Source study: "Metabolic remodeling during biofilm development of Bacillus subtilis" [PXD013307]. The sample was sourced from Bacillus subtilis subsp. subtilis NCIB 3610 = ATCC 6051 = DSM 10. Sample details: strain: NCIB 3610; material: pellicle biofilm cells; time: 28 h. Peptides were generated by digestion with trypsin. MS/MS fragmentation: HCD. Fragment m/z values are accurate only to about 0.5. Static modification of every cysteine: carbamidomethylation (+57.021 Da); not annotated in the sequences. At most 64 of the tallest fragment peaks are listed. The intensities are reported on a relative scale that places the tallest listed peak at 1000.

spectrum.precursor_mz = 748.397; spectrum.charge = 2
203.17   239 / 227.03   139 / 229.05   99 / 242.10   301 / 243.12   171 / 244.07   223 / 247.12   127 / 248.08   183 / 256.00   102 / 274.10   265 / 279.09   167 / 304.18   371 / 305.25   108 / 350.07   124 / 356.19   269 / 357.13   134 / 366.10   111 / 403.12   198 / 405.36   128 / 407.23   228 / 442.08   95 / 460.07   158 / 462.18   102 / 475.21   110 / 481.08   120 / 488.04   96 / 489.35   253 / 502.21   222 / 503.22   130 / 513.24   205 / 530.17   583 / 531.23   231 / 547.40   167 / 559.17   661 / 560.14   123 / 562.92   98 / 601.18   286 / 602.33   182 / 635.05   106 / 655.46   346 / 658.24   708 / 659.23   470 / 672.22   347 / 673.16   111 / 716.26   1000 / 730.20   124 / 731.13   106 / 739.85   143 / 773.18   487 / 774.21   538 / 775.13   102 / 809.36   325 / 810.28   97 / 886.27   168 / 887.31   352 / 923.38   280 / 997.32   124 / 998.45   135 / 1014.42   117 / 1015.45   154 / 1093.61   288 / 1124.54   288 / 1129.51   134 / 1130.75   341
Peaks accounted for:
mz,ion
304.18,y2 +ER
502.21,y4 +VV
559.17,y5 +G
672.22,y6 +I
809.36,y7 +H
405.36,y7^2
923.38,y8 +N
462.18,y8^2
655.46,y12^2
274.10,b3 +SVS
460.07,b5 +EG
256.00,b3-H2O
442.08,b5-H2O
403.12,y3 or b4
547.40,y10^2 or b11^2
1093.61,y10 or b11
560.14,y5+i
673.16,y6+i
810.28,y7+i
Possible peptides:
1. SVSEGLNHIGVVER 99%
Monoisotopic mass: 1494.7791 Da | Backbone bonds with an ion: 9 of 13 | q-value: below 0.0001 | Source protein: IMPACT family member YvyE (yvyE, P32437) | Protein positions: 119-132